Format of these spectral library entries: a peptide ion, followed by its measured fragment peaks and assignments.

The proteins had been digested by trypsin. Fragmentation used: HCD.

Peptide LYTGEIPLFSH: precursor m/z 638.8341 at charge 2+
101.071 0.12
102.055 0.06 <E immonium>
104.053 0.04
110.071 0.28 <H immonium>
120.081 0.15 <F immonium>
129.102 0.06
130.086 0.07
131.082 0.03 <int(TG-CO)>
136.076 1.00 <Y immonium>
141.066 0.03 <int(TG-H2O)>
147.113 0.05
156.077 0.31 <y1>
159.077 0.06 <int(TG)>
159.092 0.04
169.134 0.03
173.129 0.19
175.119 0.11
183.149 0.09 <int(IP-CO)>
187.071 0.03 <int(GE)>
192.102 0.05
198.087 0.03
201.124 0.11
211.144 0.17 <int(IP)>
217.135 0.03
223.155 0.03
225.099 0.08 <y2-H2O>
226.082 0.04
227.276 0.26
237.123 0.05 <int(YT-CO)>
243.109 0.27 <y2>
243.134 0.04 <int(EI)>
244.093 0.09
249.160 0.71 <a2>
265.119 0.05 <int(YT)>
270.109 0.06 <int(TGE-H2O)>
277.155 0.20 <b2>
288.119 0.23 <int(TGE)>
300.156 0.03 <int(GEI)>
358.213 0.09 <int(PLF)>
375.206 0.04
378.203 0.03 <b3>
390.177 0.23 <y3>
401.203 0.07 <int(TGEI)>
416.250 0.04
427.233 0.03
433.173 0.04
445.245 0.12 <int(PLFS)>
463.253 0.03
503.263 0.04 <y4>
546.256 0.08 <b5-H2O>
573.286 0.05 <y10-H2O++>
582.303 0.07 <y5-H2O>
600.314 0.84 <y5>
645.324 0.04
713.397 0.10 <y6>
758.409 0.03
830.489 0.06
831.493 0.18
832.495 0.24
842.437 0.03 <y7>
899.461 0.11 <y8>
947.524 0.08
1000.508 0.13 <y9>
1075.579 0.04
Confidence: 99%